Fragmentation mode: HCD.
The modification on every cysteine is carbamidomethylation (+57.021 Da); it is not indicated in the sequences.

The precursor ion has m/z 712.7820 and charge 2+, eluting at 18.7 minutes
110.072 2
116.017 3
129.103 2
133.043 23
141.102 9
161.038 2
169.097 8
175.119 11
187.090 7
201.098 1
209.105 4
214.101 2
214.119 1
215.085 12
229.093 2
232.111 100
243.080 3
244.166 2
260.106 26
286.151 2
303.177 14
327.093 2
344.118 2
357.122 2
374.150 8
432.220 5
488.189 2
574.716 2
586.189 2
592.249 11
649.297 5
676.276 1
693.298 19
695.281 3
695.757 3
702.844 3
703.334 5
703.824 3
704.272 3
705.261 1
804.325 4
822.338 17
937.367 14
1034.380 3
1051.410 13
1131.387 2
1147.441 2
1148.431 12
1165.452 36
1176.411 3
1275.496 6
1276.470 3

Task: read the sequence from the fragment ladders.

Precursor: m/z 712.7820; charge: 2+; neutral mass: 1423.549 Da.

In the y series, reading runs from the C-terminus and begins at water plus a proton (19.018):
y1 175.119: +156.101 = R
y2 303.177: +128.058 = Q
y3 432.220: +129.043 = E
y4 592.249: +160.029 = C(+57.02)
y5 693.298: +101.049 = T
y6 822.338: +129.040 = E
y7 937.367: +115.029 = D
y8 1051.410: +114.043 = N
y9 1165.452: +114.042 = N
Subtract the last y ion from the whole peptide (MH+): 259.10 = possibly C(+57.02) + V, or M + Q

Reading the b ions from the N-terminus, with a proton (1.007) as the start:
b2 260.106: +259.099 = possibly C(+57.02) + V, or M + Q
b3 374.150: +114.044 = N
b4 488.189: +114.039 = N

Sequence with mass gaps: {259.099}NNDETCEQR.

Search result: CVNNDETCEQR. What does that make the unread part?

259.099: C(+57.02)V, 259.099 by calculation
The whole peptide comes to 1423.546 Da, against 1423.549 measured.

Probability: 99%
Annotated peaks: a2 at 232.111, y9 at 1165.452, b2 at 260.106, a1 at 133.043, y5 at 693.298, y6 at 822.338, y2 at 303.177, y7 at 937.367, y8 at 1051.410, y9-NH3 at 1148.431, y4 at 592.249, y1 at 175.119, b3 at 374.150, y3 at 432.220, y6-H2O at 804.325, y8-NH3 at 1034.380, prec-NH3++ at 704.272, internal NN at 229.093, y9-NH3++ at 574.716, b5-NH3 at 586.189, internal NND at 344.118, b4 at 488.189, b3-NH3 at 357.122, y2-NH3 at 286.151, y9-H2O at 1147.441, y5-NH3 at 676.276, internal NN-CO at 201.098, internal VN at 214.119